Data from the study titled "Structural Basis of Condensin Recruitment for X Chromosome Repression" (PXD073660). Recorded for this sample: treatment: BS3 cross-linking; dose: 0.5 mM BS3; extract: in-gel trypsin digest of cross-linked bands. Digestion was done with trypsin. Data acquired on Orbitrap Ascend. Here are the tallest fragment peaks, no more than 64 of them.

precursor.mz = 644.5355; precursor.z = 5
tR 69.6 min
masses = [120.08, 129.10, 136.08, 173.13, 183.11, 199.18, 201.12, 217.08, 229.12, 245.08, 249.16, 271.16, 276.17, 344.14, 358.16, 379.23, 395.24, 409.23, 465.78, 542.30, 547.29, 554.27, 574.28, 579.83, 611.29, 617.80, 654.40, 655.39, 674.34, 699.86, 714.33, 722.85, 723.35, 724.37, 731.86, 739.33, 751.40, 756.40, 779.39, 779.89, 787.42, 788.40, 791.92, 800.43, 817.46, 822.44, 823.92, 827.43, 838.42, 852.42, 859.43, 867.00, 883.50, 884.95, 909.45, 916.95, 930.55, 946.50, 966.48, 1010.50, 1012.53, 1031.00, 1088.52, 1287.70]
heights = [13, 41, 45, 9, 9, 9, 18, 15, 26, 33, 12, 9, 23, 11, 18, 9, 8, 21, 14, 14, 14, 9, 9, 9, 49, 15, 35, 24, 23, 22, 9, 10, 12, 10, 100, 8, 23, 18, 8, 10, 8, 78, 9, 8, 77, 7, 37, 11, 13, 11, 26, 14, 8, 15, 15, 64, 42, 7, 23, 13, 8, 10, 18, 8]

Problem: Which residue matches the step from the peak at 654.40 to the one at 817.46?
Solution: Taking the difference yields 163.06, in agreement with tyrosine (Y), residue mass 163.06.

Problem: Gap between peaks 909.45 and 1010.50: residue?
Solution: The observed gap, 101.05, agrees with the residue mass of threonine (T), 101.05.

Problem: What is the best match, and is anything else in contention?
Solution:
* FKPAPLYILDEVDAALDLSHTANIGM[Oxidation]M[Oxidation]IK (confidence 99%)

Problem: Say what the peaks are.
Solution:
imm(F)	120.08
y1-H2O	129.10
imm(Y)	136.08
internal LS-CO	173.13
internal LS-H2O	183.11
internal LS	201.12
internal DE-CO	217.08
internal LD	229.12
internal DE	245.08
b5++	271.16
b2	276.17
internal DEV	344.14
internal LDE	358.16
internal PAPL	379.23
b7++	409.23
b8++	465.78
internal PAPLY	542.30
y5-CH4SO	547.29
y4	554.27
y10++	574.28
b10++	579.83
y5	611.29
y11++	617.80
b6	654.40
y12++	674.34
y13-CH4SO++	699.86
y13-H2O++	722.85
y13-NH3++	723.35
y6	724.37
y13++	731.86
b13++	751.40
y14-CH4SO++	756.40
y14-H2O++	779.39
y14-NH3++	779.89
y14++	788.40
y15-CH4SO++	791.92
b7-NH3	800.43
b7	817.46
b15++	822.44
y15++	823.92
y7	838.42
y16++	859.43
y17-CH4SO++	884.95
y8	909.45
y17++	916.95
b8	930.55
y9-CH4SO	946.50
y18++	966.48
y9	1010.50
y19++	1031.00
y20++	1088.52
b11	1287.70

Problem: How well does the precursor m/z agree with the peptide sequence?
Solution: Calc. m/z 644.5353, error +0.3 ppm.

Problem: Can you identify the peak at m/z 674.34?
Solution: m/z 674.34 is assigned as y12++, that is, the last 12 residues (LSHTANIGMMIK), charge 2+.

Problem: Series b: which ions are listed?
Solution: b2, b5, b6, b7, b8, b10, b11, b13 and b15.